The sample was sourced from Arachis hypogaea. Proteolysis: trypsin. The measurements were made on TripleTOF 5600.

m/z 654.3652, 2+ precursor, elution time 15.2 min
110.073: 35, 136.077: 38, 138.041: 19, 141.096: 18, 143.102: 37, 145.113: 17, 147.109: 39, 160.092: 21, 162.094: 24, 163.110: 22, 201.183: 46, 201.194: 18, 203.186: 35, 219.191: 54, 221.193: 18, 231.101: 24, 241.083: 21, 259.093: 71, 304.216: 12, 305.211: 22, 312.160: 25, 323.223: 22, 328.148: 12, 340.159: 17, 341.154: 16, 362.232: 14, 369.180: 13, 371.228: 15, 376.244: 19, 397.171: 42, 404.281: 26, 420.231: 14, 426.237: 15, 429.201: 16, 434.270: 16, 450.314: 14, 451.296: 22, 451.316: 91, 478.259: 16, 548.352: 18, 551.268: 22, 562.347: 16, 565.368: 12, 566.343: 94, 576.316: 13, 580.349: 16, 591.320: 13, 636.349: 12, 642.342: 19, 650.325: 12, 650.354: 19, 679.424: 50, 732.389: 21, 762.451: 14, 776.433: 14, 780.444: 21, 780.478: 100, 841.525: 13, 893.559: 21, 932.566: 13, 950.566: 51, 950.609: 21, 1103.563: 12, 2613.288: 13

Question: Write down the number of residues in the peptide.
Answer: It contains 9 residues.

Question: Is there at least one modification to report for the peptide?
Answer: Yes, it carries an iTRAQ 8-plex tag on K9.

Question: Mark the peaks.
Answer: y1 +K(+304.21) = 451.316, y2 +D = 566.343, y3 +L = 679.424, y4 +T = 780.478, y5 +L = 893.559, y6 +G = 950.566, b2 +EE = 259.093, y6-H2O = 932.566, b2-H2O = 241.083, b4-H2O = 397.171, a2 = 231.101, int VGLT = 371.228, whole tag = 305.211

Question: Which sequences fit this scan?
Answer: EEVGLTLDK(+304.21) (prob. 0.99)

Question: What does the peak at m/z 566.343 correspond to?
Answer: Peak at m/z 566.343, assigned y2: the last 2 residues (DK), charge 1+.